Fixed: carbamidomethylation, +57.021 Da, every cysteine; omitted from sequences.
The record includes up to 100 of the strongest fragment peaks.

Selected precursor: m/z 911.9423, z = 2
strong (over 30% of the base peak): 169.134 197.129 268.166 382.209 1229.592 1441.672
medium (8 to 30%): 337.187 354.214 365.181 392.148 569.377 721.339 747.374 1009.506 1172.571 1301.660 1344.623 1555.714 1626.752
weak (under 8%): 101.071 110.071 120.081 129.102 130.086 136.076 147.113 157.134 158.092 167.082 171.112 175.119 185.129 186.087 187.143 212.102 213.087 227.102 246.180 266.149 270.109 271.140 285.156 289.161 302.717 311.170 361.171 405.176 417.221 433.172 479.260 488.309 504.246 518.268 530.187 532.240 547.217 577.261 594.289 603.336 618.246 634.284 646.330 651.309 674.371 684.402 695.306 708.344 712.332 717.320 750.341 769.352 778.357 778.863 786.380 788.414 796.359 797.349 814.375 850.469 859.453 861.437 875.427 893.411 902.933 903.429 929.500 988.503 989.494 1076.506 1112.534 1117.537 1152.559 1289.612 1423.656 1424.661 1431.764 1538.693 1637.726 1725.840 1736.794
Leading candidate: PVANPDGYVYTQTQNR (very strong)
Modified residues: none | Mass error: +3.0 ppm | Bonds covered: 13 of 15 | Species: Homo sapiens | Measured neutral mass: 1821.870 Da | Order not fixed by the main ion series: P1-V2, V9-Y10
Fragment ions: 175.119 [y1], 289.161 [y2], 417.221 [y3], 518.268 [y4], 646.330 [y5], 747.374 [y6], 1009.506 [y8], 1172.571 [y9], 1229.592 [y10], 1344.623 [y11], 1441.672 [y12], 721.339 [y12++], 1555.714 [y13], 778.357 [y13++], 1626.752 [y14], 197.129 [b2], 268.166 [b3], 382.209 [b4], 479.260 [b5], 594.289 [b6], 651.309 [b7], 814.375 [b8], 1076.506 [b10], 158.092 [y1-NH3], 893.411 [y7-NH3], 1423.656 [y12-H2O], 712.332 [y12-H2O++], 1538.693 [y13-NH3], 769.352 [y13-H2O++], 365.181 [b4-NH3], 577.261 [b6-NH3], 634.284 [b7-NH3], 796.359 [b8-H2O], 797.349 [b8-NH3], 169.134 [a2], 354.214 [a4], 786.380 [a8], 902.933 [p-H2O++], 903.429 [p-NH3++], 171.112 [int(VA)], 186.087 [int(AN)], 212.102 [int(NP)], 213.087 [int(PD)], 270.109 [int(PDG)], 285.156 [int(VAN)], 433.172 [int(PDGY)], 532.240 [int(PDGYV)], 695.306 [int(PDGYVY)], 101.071 [Imm-Q], 136.076 [Imm-Y], 778.863 [y13++ isotope], 1424.661 [y12-H2O isotope]

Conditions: The sample material stems from Homo sapiens. Method used for fragmentation: HCD.